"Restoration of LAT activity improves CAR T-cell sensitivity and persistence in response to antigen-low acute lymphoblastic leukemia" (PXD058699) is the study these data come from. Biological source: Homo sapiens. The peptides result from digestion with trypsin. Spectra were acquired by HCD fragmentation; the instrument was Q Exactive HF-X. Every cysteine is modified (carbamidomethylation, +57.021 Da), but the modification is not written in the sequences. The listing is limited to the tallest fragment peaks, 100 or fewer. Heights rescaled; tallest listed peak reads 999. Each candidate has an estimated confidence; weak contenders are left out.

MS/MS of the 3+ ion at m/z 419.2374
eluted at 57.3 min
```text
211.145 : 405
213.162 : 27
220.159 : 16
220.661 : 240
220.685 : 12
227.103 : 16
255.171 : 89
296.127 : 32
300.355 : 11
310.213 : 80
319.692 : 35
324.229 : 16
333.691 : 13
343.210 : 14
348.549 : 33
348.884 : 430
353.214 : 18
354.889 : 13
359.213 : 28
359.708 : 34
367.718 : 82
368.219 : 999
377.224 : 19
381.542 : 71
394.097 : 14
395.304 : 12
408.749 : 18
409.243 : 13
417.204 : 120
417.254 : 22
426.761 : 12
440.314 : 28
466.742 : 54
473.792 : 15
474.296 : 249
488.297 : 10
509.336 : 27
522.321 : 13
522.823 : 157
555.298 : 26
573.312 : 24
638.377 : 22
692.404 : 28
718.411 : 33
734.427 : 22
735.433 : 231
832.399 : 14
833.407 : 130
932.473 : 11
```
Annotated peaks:
m/z 440.314: y(3)
m/z 220.661: y(3)^2
m/z 833.407: y(6)
m/z 417.204: y(6)^2
m/z 932.473: y(7)
m/z 466.742: y(7)^2
m/z 381.542: y(9)^3
m/z 211.145: b(2)
m/z 324.229: b(3)
m/z 509.336: y(4)-H3PO4
m/z 255.171: y(4)-H3PO4^2
m/z 638.377: y(5)-H3PO4
m/z 319.692: y(5)-H3PO4^2
m/z 735.433: y(6)-H3PO4
m/z 368.219: y(6)-H3PO4^2
m/z 474.296: y(8)-H3PO4^2
m/z 522.823: y(9)-H3PO4^2
m/z 718.411: b(7)-H3PO4
m/z 213.162: int(LV)
m/z 227.103: int(PE)
m/z 310.213: int(PLV)
ID: LPLVPES[+79.9663]PR[+6.0201]R[+6.0201]
ID confidence: 99%
Calculated mass: 1254.6888 Da | Error: +1.2 ppm | Backbone bonds with an ion: 5 of 9 | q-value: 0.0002 | Organism: Homo sapiens